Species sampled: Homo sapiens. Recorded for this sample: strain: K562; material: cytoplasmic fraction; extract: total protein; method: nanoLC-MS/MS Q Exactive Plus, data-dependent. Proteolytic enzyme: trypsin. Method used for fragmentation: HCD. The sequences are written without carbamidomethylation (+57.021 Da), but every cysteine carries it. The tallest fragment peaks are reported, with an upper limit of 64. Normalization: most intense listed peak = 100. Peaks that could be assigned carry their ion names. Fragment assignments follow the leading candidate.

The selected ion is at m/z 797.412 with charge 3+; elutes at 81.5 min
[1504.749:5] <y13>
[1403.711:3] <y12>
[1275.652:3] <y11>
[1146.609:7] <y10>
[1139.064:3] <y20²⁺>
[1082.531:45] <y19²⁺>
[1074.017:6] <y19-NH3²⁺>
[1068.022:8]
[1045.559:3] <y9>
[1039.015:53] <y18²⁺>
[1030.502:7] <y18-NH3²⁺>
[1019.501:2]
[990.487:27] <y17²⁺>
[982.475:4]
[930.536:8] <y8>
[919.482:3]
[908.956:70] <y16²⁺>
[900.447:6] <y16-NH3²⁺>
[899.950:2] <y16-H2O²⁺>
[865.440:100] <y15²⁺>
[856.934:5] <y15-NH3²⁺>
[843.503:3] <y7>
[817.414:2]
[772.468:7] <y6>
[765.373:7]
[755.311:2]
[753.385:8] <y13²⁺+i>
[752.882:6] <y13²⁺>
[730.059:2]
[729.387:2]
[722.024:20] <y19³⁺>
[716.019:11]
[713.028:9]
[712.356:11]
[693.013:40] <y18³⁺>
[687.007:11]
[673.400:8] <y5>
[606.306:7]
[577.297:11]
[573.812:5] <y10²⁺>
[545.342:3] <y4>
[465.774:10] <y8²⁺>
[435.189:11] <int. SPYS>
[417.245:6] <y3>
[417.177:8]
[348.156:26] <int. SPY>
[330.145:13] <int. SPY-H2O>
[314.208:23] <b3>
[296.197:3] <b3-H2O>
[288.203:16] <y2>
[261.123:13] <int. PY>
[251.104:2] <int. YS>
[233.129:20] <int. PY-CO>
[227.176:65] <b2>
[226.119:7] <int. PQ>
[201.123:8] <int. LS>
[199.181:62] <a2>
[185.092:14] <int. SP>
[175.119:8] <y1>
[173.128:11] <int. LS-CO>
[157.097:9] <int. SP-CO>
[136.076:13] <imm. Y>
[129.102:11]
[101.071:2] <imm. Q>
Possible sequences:
  LLSPYSPQTQETDSAVQKELR - 99%
Mods: none; Monoisotopic mass: 2389.2125 Da; Intensity explained: 88%; Backbone bonds with an ion: 19 of 20; Neutral mass: 2389.214 Da